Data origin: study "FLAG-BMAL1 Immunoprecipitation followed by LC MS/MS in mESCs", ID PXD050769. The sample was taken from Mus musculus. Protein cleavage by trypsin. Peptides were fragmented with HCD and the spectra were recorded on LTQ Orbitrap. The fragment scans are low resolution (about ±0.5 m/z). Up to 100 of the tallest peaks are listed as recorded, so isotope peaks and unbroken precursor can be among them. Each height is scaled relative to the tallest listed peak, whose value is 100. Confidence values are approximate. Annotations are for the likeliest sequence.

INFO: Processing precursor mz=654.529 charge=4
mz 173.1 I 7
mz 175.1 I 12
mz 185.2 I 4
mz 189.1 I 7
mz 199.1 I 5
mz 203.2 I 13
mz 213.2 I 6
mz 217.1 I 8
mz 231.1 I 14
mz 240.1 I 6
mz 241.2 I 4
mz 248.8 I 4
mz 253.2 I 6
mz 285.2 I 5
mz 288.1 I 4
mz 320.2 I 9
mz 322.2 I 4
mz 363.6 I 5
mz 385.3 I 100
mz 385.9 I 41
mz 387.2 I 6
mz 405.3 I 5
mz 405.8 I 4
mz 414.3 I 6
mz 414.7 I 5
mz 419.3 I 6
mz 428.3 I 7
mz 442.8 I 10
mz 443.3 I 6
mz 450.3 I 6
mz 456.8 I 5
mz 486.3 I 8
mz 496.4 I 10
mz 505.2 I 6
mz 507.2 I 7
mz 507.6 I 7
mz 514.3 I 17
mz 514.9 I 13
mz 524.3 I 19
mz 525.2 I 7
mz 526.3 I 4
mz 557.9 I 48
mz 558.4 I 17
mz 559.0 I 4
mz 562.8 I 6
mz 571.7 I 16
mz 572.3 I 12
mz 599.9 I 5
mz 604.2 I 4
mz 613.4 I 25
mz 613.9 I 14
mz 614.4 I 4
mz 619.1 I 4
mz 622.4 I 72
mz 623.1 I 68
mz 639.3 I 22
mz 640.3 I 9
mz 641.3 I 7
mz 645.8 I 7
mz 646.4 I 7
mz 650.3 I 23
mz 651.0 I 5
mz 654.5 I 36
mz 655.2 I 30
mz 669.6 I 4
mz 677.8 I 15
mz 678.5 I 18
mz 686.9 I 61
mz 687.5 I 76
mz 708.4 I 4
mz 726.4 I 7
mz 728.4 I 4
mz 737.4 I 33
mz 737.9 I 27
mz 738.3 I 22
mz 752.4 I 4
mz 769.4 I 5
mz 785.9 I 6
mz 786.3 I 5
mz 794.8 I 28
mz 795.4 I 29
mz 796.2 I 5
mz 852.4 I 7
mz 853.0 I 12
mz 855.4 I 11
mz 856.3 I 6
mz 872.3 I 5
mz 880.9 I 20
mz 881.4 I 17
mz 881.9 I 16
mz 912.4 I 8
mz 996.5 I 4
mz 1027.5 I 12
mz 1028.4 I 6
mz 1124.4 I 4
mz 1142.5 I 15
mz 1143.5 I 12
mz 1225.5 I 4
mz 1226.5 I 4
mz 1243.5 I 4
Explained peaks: 175.1 [y1+], 322.2 [y2+], 450.3 [y3+], 769.4 [y5+], 385.3 [y5++], 442.8 [y6++], 557.9 [y8++], 737.4 [y11++], 794.8 [y12++], 852.4 [y13++], 880.9 [y14++], 240.1 [b2+], 387.2 [b3+], 524.3 [b4+], 639.3 [b5+], 320.2 [b5++], 726.4 [b6+], 855.4 [b7+], 912.4 [b8+], 1027.5 [b9+], 514.3 [b9++], 1142.5 [b10+], 571.7 [b10++], 622.4 [b11++], 752.4 [y5-NH3+], 708.4 [b6-H2O+], 677.8 [b12-H2O++ or y10-H2O++], 686.9 [y10++ or b12++], 650.3 [prec-H2O++++], 525.2 [b4+ isotope], 640.3 [b5+ isotope], 856.3 [b7+ isotope], 1028.4 [b9+ isotope], 1143.5 [b10+ isotope]
Match: [Gln->pyro-Glu]-QKFHDSEGDDTEETEDYRQFR
Estimated probability: 0.99
Modifications: cyclisation to pyroglutamate on the N-terminus
Molecular formula: C110H155N31O44
Theoretical neutral mass: 2614.0844 Da
Share of listed intensity explained: 46%
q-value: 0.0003
Protein match: Bcl-2-associated transcription factor 1 (Bclaf1, Q8K019)
Location: 390-410
Taxon: Mus musculus
Order taken from the database: Q1-K2, T14-E15, Y17-R18